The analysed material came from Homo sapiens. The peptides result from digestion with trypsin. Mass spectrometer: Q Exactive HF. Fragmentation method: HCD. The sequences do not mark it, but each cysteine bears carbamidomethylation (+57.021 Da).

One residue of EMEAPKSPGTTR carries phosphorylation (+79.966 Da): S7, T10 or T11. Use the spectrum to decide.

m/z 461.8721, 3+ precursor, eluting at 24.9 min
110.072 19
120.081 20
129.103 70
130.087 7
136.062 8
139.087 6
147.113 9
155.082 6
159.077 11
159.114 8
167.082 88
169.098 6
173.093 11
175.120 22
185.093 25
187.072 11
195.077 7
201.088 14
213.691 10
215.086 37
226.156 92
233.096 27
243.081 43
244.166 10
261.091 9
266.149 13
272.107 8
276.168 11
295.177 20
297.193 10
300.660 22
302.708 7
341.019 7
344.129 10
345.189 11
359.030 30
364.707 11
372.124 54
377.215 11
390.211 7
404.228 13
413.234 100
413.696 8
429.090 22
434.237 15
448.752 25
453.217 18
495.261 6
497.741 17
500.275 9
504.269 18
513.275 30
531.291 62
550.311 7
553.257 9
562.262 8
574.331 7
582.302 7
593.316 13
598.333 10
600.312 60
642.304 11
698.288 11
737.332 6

The modification resides on S7; written in full, EMEAPKS(+79.97)PGTTR. ion(s): y5²⁺ at 266.149, y4 at 434.237 and y5 at 531.291 | fits: S7 | does not fit: T10. S7 accounts for y5²⁺ at 266.149, y4 at 434.237 and y5 at 531.291, which T11 cannot do.

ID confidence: high
Fragment annotation: 175.120 y1 | 276.168 y2 | 377.215 y3 | 434.237 y4 | 531.291 y5 | 266.149 y5²⁺ | 698.288 y6 | 413.696 y7²⁺ | 497.741 y9²⁺ | 562.262 y10²⁺ | 261.091 b2 | 513.275 y5-H2O | 600.312 y6-H3PO4 | 300.660 y6-H3PO4²⁺ | 364.707 y7-H3PO4²⁺ | 413.234 y8-H3PO4²⁺ | 453.217 y8-H2O²⁺ | 448.752 y9-H3PO4²⁺ | 553.257 y10-H2O²⁺ | 243.081 b2-H2O | 372.124 b3-H2O | 233.096 a2 | 155.082 int(PG) | 159.077 int(GT) | 169.098 int(AP) | 173.093 int(EA-CO) | 201.088 int(EA) | 226.156 int(PK) | 297.193 int(APK)